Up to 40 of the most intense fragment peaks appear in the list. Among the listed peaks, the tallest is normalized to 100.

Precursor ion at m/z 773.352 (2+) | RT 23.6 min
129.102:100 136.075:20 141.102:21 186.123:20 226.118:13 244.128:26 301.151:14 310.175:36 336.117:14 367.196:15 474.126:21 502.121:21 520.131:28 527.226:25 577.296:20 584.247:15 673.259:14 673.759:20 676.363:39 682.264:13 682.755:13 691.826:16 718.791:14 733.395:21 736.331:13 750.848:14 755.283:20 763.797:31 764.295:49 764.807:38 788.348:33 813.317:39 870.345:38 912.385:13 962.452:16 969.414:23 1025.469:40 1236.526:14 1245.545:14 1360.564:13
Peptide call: KDGYLVGNDGCKYN (99%)
Modifications: none
Share of listed intensity explained: 34%
Bond coverage: 7 of 13
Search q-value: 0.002
Stretches of unproven order: K1-D2, Y4-L5, N8-D9, C11-N14
Fragment matches:
| m/z | ion |
|---|---|
| 136.075 | imm(Y) |
| 226.118 | b2-H2O |
| 244.128 | b2 |
| 301.151 | b3 |
| 336.117 | int(DGY) |
| 367.196 | b7++ |
| 527.226 | y4 |
| 577.296 | b5 |
| 584.247 | y5 |
| 676.363 | b6 |
| 813.317 | y7 |
| 870.345 | y8 |
| 962.452 | b9 |
| 969.414 | y9 |
| 1245.545 | y11 |

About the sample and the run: Recorded for this sample: organism: Tityus metuendus; material: crude soluble venom; extract: multi-enzymatic limited digestion (trypsin, Glu-C, chymotrypsin); method: nanoLC-MS/MS, Q Exactive Plus, positive mode, DDA Top12. Fragment ions were generated by HCD.